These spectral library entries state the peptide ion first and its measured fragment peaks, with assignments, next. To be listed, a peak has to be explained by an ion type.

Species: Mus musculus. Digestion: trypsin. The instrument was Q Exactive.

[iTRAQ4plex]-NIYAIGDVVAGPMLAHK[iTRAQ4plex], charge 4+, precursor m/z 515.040
110.07 ... 131 immonium H
136.08 ... 487 immonium Y
145.11 ... 231 cleaved tag
155.08 ... 115 internal GP
226.12 ... 154 internal AGP
229.10 ... 113 internal PM
259.15 ... 257 b1
272.12 ... 97 internal GDV
291.21 ... 787 y1
372.24 ... 326 b2
420.75 ... 300 y6²⁺
428.27 ... 594 y2
449.26 ... 453 y7²⁺
484.78 ... 330 y8²⁺
499.31 ... 590 y3
507.30 ... 137 a3
534.31 ... 134 y9²⁺
535.30 ... 486 b3
578.34 ... 112 a4
606.34 ... 999 b4
612.40 ... 296 y4
719.42 ... 175 b5
743.44 ... 137 y5
891.47 ... 488 b7
897.51 ... 142 y7
968.55 ... 102 y8
Conf.: almost certain, 99%

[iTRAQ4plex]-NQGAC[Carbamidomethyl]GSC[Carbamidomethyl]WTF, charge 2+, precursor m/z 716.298
120.08 ... 219 immonium F
133.04 ... 245 immonium C(cam)
145.11 ... 190 cleaved tag
159.09 ... 999 immonium W
166.09 ... 287 y1
249.12 ... 97 y2-H2O
259.15 ... 184 b1
267.13 ... 263 y2
387.21 ... 172 b2
444.23 ... 345 b3
487.27 ... 176 a4
515.27 ... 669 b4
647.31 ... 141 a5
675.30 ... 309 b5
732.32 ... 254 b6
791.36 ... 138 a7
801.34 ... 330 b7-H2O
819.35 ... 254 b7
951.39 ... 192 a8
961.38 ... 94 b8-H2O
979.38 ... 142 b8
Conf.: almost certain, 99%